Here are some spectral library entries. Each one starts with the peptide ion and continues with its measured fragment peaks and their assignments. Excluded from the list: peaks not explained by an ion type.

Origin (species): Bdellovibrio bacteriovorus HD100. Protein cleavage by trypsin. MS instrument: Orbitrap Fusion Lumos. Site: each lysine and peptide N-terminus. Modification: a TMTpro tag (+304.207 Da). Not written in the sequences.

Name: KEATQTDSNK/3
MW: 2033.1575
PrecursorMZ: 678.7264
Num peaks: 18
305.214 366 cleaved tag
433.782 381 b2 2+
451.319 386 y1
469.301 317 b3 2+
519.825 407 b4 2+
565.363 240 y2
583.853 483 b5 2+
634.378 208 b6 2+
652.393 999 y3
672.723 414 prec-H2O 3+
673.050 581 prec-NH3 3+
691.890 788 b7 2+
767.421 437 y4
868.469 498 y5
1097.573 234 y7
1168.608 217 y8
1297.653 222 y9
1382.774 200 b7
Probability: 99%

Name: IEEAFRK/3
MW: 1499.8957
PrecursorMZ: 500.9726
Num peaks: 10
305.214 762 cleaved tag
413.267 735 y4 2+
418.299 547 b1
451.319 999 y1
477.787 582 y5 2+
547.339 653 b2
590.393 546 y2-NH3
676.383 985 b3
737.461 301 y3-NH3
747.416 496 b4
Probability: 98%

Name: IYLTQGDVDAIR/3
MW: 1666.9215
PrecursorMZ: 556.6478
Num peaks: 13
136.075 390 Imm-Y
305.214 309 cleaved tag
359.240 246 y3
390.306 162 a1
418.298 709 b1
474.265 202 y4
553.366 151 a2
573.334 292 y5
581.360 999 b2
666.451 95 a3
694.445 354 b3
745.383 391 y7
856.415 169 y8-NH3
Probability: 99%

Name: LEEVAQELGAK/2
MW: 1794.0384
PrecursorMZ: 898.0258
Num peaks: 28
305.214 210 cleaved tag
390.304 269 a1
418.298 596 b1
451.320 831 y1
522.357 347 y2
547.340 467 b2
579.379 999 y3
648.388 147 a3
676.383 978 b3
692.462 673 y4
747.456 260 a4
775.451 841 b4
821.506 414 y5
846.489 700 b5
889.018 294 prec-H2O 2+
931.554 77 y6-H2O
932.535 136 y6-NH3
946.554 107 a6
949.564 360 y6
974.548 554 b6
1020.599 625 y7
1103.590 817 b7
1119.664 223 y8
1216.675 497 b8
1248.707 152 y9
1273.696 259 b9
1344.735 240 b10
1377.758 212 y10
Probability: 99%

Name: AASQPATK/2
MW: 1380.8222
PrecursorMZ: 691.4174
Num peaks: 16
305.214 157 cleaved tag
348.256 145 a1
376.251 523 b1
447.289 270 b2
451.321 281 y1
534.319 302 b3
552.368 224 y2
634.380 189 a4
644.368 162 b4-H2O
662.379 740 b4
702.447 53 y4-H2O
720.457 999 y4
830.471 131 b6
931.515 97 b7
935.552 99 y6
1006.585 65 y7
Probability: 99%